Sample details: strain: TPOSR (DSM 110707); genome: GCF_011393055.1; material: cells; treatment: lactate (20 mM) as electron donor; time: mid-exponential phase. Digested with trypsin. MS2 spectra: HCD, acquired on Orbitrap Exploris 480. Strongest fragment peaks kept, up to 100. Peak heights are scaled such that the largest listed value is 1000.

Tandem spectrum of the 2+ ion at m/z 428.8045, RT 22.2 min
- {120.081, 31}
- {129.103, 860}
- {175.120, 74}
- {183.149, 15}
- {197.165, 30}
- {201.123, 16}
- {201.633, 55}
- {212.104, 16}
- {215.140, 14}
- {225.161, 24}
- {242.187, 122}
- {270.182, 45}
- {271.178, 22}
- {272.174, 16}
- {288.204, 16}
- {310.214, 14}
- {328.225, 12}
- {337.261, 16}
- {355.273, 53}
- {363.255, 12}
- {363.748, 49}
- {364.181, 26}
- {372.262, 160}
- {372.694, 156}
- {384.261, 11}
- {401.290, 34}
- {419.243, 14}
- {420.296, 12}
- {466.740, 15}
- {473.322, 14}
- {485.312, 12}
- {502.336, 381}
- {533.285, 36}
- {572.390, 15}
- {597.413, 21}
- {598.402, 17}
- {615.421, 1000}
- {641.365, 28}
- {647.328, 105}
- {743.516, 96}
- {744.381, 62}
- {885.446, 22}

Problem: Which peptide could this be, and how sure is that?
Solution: LKITLIR (secure)

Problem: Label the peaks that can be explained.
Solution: 175.120: y1 | 215.140: int(IT) | 225.161: b2-17 | 242.187: b2 | 271.178: y2-17 | 288.204: y2 | 310.214: int(ITL-18) | 328.225: int(ITL) | 337.261: b3-18 | 355.273: b3 | 363.255: y6-18^2 | 363.748: y6-17^2 | 372.262: y6^2 | 384.261: y3-17 | 401.290: y3 | 485.312: y4-17 | 502.336: y4 | 597.413: y5-18 | 615.421: y5 | 743.516: y6

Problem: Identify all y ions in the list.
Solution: y1, y2, y3, y4, y5 and y6.

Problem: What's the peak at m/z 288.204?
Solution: That's y2 at m/z 288.204, in other words the last 2 residues (IR), charge 1+.